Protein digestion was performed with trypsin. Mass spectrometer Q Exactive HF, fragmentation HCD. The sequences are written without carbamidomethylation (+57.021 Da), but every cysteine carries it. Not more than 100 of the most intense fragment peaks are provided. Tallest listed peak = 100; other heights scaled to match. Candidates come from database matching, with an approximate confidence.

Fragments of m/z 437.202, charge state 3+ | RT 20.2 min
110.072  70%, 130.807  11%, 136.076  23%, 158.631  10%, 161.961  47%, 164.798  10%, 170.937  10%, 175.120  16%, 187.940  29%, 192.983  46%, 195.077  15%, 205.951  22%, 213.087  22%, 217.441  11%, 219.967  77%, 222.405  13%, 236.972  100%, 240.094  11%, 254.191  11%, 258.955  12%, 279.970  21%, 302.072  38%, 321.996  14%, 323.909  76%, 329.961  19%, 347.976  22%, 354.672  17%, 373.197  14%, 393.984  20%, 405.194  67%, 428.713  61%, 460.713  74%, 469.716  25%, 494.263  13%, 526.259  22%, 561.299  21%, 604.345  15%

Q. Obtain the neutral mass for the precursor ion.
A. Taking the proton mass 1.00728 off the m/z and then multiplying by 3 gives 1308.584 Da.

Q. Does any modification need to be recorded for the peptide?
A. The answer is yes: oxidation on M6.

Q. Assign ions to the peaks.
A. y1 +R = 175.120, y4 +KEE = 561.299, y5^2+ +M(ox) = 354.672, y6^2+ +T = 405.194, y7^2+ +E = 469.716, y8^2+ +I = 526.259, y6-64^2+ = 373.197, y7-18^2+ = 460.713, y8-64^2+ = 494.263

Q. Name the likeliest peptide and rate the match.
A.
1. EEIETM(ox)KEER (prob. 99%)

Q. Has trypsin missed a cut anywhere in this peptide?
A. Missed sites: 1, after K7.

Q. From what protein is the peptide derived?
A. Probable inactive ATP-dependent zinc metalloprotease FTSHI 2, chloroplastic (FTSHI2, A8MPR5), residues 241 to 250; it is shared, with other genes numbering 3.

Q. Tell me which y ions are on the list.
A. y1, y4, y5, y6, y7 and y8.

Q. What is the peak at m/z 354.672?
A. For m/z 354.672, the assignment is y5^2+: the last 5 residues (MKEER), charge 2+.